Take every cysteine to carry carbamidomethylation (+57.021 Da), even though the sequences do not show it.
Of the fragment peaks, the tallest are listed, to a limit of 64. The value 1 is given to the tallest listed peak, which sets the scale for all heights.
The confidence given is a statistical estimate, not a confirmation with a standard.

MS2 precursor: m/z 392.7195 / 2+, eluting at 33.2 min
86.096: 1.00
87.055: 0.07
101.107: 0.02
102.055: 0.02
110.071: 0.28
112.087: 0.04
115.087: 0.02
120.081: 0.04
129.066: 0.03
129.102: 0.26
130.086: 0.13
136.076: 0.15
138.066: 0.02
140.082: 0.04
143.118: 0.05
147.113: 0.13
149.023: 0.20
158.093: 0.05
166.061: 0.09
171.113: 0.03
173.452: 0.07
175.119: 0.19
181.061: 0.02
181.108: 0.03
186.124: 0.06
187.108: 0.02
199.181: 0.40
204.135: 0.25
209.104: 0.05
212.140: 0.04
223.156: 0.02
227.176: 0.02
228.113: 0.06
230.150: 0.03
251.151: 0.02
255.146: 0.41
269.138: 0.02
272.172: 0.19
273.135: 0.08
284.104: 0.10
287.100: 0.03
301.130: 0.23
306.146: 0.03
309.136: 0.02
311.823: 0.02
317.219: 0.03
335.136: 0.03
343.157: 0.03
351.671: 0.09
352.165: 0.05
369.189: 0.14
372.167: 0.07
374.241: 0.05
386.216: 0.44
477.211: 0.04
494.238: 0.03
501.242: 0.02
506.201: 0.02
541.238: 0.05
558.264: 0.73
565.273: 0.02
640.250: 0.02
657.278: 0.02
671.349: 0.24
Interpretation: IIGDNPR, probability 0.99
Mods: none; Chemical formula: C33H57N11O11; Precursor neutral mass: 783.424 Da; Residues whose order the peaks leave open: none
Identified fragments: imm L/I = 86.096; imm N = 87.055; imm R-NH3 = 112.087; int IG-CO = 143.118; y1-NH3 = 158.093; int IG = 171.113; y1 = 175.119; a2 = 199.181; b2 = 227.176; y2-NH3 = 255.146; y2 = 272.172; int GDN = 287.100; y3-NH3 = 369.189; y3 = 386.216; y4 = 501.242; y5-NH3 = 541.238; y5 = 558.264; y6 = 671.349

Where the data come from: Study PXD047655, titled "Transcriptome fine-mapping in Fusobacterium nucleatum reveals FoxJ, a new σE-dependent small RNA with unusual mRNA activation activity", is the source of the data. Species: Fusobacterium nucleatum subsp. nucleatum ATCC 23726. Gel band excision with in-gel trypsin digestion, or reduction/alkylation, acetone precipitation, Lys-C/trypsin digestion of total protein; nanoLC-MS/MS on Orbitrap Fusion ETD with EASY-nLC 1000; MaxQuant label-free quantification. Experimental condition: strain: ATCC 23726; material: cells; genome: NZ_CP028109.1. The digestion used trypsin. For these measurements the instrument was Orbitrap Fusion and fragmentation was done by HCD.